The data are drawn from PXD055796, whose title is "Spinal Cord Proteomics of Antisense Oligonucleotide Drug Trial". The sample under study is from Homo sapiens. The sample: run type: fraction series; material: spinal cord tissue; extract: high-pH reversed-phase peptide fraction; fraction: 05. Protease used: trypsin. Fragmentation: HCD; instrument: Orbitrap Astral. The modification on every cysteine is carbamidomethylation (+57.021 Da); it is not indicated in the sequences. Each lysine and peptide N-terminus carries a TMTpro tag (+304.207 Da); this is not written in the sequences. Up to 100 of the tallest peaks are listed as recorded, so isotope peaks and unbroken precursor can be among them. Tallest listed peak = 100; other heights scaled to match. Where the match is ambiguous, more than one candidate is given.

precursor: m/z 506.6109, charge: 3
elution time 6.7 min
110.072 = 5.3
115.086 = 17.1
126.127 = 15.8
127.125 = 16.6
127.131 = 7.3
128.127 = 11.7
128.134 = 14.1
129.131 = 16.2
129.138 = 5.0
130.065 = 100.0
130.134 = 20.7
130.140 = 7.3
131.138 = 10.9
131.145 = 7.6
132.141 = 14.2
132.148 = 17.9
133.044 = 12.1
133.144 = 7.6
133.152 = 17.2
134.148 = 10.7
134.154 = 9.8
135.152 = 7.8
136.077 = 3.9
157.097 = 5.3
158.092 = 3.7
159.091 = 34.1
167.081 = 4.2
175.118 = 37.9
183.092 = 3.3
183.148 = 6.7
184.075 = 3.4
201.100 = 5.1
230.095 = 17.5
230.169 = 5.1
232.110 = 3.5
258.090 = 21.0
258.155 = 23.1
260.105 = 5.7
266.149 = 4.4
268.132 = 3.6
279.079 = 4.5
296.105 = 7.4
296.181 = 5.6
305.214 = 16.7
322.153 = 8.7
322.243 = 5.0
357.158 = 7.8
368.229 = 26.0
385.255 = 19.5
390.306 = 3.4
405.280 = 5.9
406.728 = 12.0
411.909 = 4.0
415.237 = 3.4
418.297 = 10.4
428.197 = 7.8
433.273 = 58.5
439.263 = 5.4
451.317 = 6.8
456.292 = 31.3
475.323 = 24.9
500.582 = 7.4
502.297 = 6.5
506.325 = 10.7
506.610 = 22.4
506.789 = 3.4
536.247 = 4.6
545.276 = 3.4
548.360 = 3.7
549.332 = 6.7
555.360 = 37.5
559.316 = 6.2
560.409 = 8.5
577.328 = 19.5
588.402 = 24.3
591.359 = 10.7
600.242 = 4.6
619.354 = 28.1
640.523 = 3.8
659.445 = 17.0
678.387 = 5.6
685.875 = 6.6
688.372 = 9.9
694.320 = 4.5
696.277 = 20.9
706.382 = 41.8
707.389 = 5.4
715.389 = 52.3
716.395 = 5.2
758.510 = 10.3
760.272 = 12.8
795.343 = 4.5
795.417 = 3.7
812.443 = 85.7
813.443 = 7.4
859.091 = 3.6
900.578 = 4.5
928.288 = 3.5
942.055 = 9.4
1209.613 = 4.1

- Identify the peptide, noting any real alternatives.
  QWSPCVAPLR
Confidence: very high, 99%

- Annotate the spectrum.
  175.118 y_1, 385.255 y_3, 456.292 y_4, 555.360 y_5, 715.389 y_6, 812.443 y_7, 406.728 y_7++, 433.273 b_1, 619.354 b_2, 706.382 b_3, 158.092 y_1-NH3, 368.229 y_3-NH3, 439.263 y_4-NH3, 795.417 y_7-NH3, 688.372 b_3-H2O, 405.280 a_1, 591.359 a_2, 678.387 a_3, 506.610 parent+++, 230.095 int(PC-CO), 232.110 int(CV-CO), 258.090 int(PC), 260.105 int(CV), 357.158 int(PCV), 428.197 int(PCVA), 133.044 immonium C(cam), 159.091 immonium W, 305.214 intact tag, 126.127 reporter ion, 127.125 reporter ion, 127.131 reporter ion, 128.127 reporter ion, 128.134 reporter ion, 129.131 reporter ion, 129.138 reporter ion, 130.134 reporter ion, 130.140 reporter ion, 131.138 reporter ion, 131.145 reporter ion, 132.141 reporter ion, 132.148 reporter ion, 133.144 reporter ion, 133.152 reporter ion, 134.148 reporter ion, 134.154 reporter ion, 135.152 reporter ion, 707.389 b_3 M+1, 716.395 y_6 M+1, 813.443 y_7 M+1

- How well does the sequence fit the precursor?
  Calc. m/z 506.6121, error -2.4 ppm.

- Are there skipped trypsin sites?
  There are none.